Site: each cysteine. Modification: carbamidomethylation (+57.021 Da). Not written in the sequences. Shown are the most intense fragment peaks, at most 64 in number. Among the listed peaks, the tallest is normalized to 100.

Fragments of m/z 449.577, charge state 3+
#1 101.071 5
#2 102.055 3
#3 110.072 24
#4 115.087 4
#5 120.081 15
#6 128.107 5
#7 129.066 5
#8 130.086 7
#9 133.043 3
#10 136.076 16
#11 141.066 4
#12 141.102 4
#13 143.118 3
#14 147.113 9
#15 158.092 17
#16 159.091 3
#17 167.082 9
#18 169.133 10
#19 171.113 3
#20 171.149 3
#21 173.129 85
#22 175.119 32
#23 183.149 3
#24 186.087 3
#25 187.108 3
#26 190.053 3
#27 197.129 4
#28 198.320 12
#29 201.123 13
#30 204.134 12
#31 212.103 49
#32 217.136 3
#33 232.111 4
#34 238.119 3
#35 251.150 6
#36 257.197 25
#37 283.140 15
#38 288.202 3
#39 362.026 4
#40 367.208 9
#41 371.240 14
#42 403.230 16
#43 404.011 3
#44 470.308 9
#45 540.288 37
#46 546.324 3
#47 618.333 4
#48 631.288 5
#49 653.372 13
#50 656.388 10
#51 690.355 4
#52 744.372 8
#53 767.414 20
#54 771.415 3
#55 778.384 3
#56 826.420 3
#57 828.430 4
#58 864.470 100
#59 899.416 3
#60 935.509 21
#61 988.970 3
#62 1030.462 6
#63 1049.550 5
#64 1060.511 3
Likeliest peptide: SLPNAPNIHIDR (very high, 99%)
Modifications: none
Chemical formula: C58H95N19O18
Calculated mass: 1345.7102 Da
Intensity explained: 62%
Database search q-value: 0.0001
Neutral mass: 1345.709 Da
Assigned peaks: 110.072 imm H | 158.092 y1-NH3 | 173.129 a2 | 175.119 y1 | 186.087 NA internal | 201.123 b2 | 212.103 PN internal | 251.150 IH internal | 283.140 PNA internal | 403.230 y3 | 540.288 y4 | 653.372 y5 | 690.355 PNIHID internal | 767.414 y6 | 864.470 y7 | 935.509 y8 | 1049.550 y9

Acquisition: Material from Schistosoma mansoni was analysed. Conditions of this sample: material: esophageal fragment; time: adult, 45 days after mouse infection. Peptides were produced with trypsin as the protease.